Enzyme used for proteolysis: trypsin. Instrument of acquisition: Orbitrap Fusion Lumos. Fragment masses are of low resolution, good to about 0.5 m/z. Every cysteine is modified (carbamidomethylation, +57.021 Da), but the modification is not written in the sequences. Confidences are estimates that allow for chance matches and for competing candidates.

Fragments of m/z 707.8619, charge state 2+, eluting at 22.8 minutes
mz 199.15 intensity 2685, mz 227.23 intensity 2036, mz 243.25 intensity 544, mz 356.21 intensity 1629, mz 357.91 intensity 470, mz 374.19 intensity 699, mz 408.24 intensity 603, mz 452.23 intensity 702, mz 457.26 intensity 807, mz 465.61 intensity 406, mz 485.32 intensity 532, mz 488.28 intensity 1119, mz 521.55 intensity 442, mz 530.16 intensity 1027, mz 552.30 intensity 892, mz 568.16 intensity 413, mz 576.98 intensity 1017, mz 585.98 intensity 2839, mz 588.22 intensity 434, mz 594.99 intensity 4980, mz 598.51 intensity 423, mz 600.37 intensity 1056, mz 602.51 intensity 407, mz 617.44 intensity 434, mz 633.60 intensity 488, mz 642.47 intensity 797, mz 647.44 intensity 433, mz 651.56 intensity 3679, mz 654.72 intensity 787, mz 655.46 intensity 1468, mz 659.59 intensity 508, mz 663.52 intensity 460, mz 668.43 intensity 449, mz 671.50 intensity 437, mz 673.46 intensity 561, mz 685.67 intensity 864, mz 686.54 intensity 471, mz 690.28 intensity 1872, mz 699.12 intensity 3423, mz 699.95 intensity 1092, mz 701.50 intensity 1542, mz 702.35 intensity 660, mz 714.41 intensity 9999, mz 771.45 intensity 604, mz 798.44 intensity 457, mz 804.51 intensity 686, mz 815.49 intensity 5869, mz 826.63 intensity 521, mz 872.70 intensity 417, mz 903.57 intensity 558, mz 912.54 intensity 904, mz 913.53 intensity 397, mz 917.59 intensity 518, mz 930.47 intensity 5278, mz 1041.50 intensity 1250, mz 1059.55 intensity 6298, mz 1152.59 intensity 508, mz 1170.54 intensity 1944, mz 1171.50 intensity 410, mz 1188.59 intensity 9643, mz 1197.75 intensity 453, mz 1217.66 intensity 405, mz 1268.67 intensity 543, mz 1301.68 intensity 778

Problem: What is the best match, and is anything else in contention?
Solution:
  LLEEDTPENRAK | 99%

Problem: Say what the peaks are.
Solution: 374.19 (y3), 488.28 (y4), 617.44 (y5), 714.41 (y6), 357.91 (y6 2+), 815.49 (y7), 408.24 (y7 2+), 930.47 (y8), 1059.55 (y9), 530.16 (y9 2+), 1188.59 (y10), 594.99 (y10 2+), 1301.68 (y11), 651.56 (y11 2+), 227.23 (b2), 356.21 (b3), 485.32 (b4), 600.37 (b5), 701.50 (b6), 1041.50 (b9), 1197.75 (b10), 1268.67 (b11), 912.54 (y8-H2O), 1170.54 (y10-H2O), 585.98 (y10-H2O 2+), 199.15 (a2), 457.26 (a4), 673.46 (a6), 699.12 (parent-H2O 2+), 702.35 (b6 M+1)

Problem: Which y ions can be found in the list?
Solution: y3, y4, y5, y6, y7, y8, y9, y10 and y11.